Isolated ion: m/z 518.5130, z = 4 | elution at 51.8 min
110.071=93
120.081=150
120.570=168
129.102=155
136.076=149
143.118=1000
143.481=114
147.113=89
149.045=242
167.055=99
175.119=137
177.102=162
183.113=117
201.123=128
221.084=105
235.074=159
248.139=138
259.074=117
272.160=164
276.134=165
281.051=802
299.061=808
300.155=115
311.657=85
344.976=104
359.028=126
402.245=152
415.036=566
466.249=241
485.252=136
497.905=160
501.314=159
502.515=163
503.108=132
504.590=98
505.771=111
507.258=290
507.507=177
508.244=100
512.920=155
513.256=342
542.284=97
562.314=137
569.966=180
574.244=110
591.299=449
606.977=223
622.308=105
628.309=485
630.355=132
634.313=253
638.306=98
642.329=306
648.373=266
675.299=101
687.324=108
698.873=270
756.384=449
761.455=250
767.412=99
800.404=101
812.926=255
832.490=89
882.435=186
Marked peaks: 110.071 -> Imm-H | 175.119 -> y1 | 272.160 -> a2 | 300.155 -> b2 | 402.245 -> y3 | 466.249 -> y11+++ | 501.314 -> y4 | 502.515 -> p-CH4SO++++ | 504.590 -> y12+++ | 505.771 -> y8++ | 542.284 -> y13+++ | 562.314 -> y9++ | 591.299 -> y14+++ | 630.355 -> y5 | 642.329 -> y10++ | 675.299 -> b5 | 698.873 -> y11++ | 756.384 -> y12++ | 767.412 -> y6 | 812.926 -> y13++ | 882.435 -> y7
Proposed peptides:
* IE(cam)M(ox)LDLC(cam)LKDHEVNIR [50%]
* (cam)-IEM(ox)LDLC(cam)LKDHEVNIR [35%]
The peaks do not settle the modification site.
Protein's organism: Caenorhabditis elegans

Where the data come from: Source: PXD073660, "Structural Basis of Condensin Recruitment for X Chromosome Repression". Organism: Caenorhabditis elegans. Recorded for this sample: treatment: BS3 cross-linking; dose: 0.5 mM BS3; extract: in-gel trypsin digest of cross-linked bands. Digest: trypsin. The mass spectrometer was Orbitrap Ascend.